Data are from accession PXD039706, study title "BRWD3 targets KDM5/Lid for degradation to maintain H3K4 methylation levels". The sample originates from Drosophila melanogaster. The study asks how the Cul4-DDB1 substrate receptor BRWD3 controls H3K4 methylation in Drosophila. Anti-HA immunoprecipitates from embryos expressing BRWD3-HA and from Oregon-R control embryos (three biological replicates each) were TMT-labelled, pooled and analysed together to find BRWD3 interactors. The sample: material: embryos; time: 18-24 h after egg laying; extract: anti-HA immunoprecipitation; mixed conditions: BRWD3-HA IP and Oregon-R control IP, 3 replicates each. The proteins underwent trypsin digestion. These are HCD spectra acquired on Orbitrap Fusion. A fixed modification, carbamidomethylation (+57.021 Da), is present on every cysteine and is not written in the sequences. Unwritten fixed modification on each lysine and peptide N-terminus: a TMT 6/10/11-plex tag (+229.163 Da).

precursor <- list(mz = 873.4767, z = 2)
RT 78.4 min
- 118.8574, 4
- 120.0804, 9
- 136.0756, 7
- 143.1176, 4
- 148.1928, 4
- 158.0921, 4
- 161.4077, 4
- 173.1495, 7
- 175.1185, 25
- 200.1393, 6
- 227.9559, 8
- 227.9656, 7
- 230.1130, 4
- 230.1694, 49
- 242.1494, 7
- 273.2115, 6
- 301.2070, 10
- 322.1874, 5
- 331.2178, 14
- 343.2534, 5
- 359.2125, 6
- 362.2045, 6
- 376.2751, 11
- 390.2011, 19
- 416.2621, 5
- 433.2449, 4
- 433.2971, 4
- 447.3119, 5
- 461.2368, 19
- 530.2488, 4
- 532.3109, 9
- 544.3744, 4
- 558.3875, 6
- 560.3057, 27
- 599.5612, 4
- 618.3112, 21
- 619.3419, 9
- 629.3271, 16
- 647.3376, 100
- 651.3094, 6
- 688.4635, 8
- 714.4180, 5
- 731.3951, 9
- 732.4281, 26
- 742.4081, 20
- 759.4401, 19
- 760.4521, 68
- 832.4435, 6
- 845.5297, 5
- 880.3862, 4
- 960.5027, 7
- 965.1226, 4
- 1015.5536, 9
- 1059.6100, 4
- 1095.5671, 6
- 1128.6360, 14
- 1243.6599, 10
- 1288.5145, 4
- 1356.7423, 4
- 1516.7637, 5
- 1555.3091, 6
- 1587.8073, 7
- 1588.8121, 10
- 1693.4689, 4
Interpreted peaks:
158.09  y1-NH3
175.12  y1
230.17  tag ion
362.20  a1
390.20  b1
416.26  y3
618.31  b3
731.40  b4
832.44  b5
960.50  b6
1015.55  y8
1128.64  y9
1243.66  y10
1356.74  y11
Sequences that fit:
1. CLDITQQLEQLR	0.99
PTMs: only the fixed ones; Error: +2.5 ppm; Explained intensity: 25%; Bonds covered: 8 of 11; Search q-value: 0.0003; From protein: Centrosomin (cnn, P54623); Species: Drosophila melanogaster